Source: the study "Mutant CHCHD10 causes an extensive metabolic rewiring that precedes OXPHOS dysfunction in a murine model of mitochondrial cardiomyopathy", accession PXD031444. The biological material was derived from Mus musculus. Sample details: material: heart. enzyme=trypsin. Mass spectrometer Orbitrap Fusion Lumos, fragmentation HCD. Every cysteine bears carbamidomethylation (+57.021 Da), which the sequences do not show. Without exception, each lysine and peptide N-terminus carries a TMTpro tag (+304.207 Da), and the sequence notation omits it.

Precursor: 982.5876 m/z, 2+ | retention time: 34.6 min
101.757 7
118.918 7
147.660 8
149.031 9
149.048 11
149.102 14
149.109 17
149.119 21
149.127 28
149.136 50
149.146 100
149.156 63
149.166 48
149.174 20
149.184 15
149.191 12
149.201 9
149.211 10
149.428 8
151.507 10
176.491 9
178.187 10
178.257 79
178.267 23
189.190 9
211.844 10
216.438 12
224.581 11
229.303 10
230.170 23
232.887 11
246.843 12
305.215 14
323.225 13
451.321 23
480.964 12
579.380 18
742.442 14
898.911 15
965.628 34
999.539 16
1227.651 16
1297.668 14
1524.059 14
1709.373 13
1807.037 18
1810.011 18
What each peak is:
451.321  y1+
579.380  y2+
742.442  y3+
999.539  y5+
1227.651  y7+
965.628  b3+
305.215  cleaved tag
Proposed sequence: KLDEQYQK
How sure: fairly confident, 90%
Calculated mass: 1963.1560 Da
Precursor mass error: +2.4 ppm
Explained intensity: 14%
Backbone bonds with an ion: 5 of 7
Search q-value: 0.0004
From protein: Prefoldin subunit 3 (Vbp1, P61759)